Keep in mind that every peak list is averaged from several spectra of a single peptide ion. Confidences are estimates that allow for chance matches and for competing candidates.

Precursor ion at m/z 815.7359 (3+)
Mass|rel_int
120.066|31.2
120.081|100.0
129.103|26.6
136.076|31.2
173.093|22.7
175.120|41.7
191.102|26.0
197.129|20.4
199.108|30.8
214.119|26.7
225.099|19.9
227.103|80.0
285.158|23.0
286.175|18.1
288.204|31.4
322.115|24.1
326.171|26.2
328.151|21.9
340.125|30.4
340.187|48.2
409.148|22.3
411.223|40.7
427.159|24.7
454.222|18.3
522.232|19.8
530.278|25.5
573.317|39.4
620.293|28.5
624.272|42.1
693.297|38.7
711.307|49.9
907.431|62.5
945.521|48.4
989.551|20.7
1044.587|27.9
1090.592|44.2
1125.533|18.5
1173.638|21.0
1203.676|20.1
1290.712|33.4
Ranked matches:
1) NHDTGVSPVFAGGVEYAITPEIAT: probable
Modified residues: none
Calculated mass: 2444.1860 Da
Explained intensity: 51%
Backbone bonds with an ion: 8 of 23
Protein match: Outer membrane protein A (ompA, P0A910)
Taxon: Escherichia coli
Fragment matches:
120.066	y1
191.102	y2
530.278	y5
624.272	b6
711.307	b7
907.431	b9
454.222	b9(2+)
1125.533	b11
620.293	b13(2+)
173.093	y2-H2O
286.175	y3-H2O
693.297	b7-H2O
214.119	int(GGV)
285.158	int(AGGV)
328.151	int(TPE)
340.187	int(PEI)
411.223	int(PEIA)
120.081	imm. F
136.076	imm. Y

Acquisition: The analysed material came from Escherichia coli. The data were collected using HCD fragmentation.